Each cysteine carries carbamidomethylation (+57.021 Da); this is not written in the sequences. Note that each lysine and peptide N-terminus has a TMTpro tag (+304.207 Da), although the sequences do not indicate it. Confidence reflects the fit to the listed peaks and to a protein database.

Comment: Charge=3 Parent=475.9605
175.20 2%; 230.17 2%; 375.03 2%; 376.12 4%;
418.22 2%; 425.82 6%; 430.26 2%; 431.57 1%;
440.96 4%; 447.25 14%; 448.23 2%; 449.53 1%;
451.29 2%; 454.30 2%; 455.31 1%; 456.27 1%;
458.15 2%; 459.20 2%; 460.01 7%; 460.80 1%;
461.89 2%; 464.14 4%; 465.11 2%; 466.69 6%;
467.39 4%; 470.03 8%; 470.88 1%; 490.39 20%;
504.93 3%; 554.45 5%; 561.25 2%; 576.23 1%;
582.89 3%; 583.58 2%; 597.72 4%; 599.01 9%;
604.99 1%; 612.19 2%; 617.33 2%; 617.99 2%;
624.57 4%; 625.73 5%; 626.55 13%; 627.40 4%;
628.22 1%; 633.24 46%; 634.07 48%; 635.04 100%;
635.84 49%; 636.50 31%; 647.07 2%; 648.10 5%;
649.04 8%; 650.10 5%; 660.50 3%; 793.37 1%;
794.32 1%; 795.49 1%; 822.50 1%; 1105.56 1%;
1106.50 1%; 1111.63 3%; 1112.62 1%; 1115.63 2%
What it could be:
1) LKEQGSR, probability 90%
Mods: only the fixed ones
Molecular formula: C49[13C]14H110N14[15N]4O18
Intensity explained: 16%
Ions assigned:
175.20: y1
447.25: y4
504.93: y6++
418.22: b1
425.82: b2++
490.39: b3++
554.45: b4++
582.89: b5++
626.55: b6++
470.03: p-H2O+++
448.23: y4 iso1

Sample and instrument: Taxonomy: Homo sapiens. Proteolysis: trypsin. The instrument was Q Exactive HF, and the fragmentation method was CID. Low-resolution MS/MS; allow 0.5 m/z on fragment masses.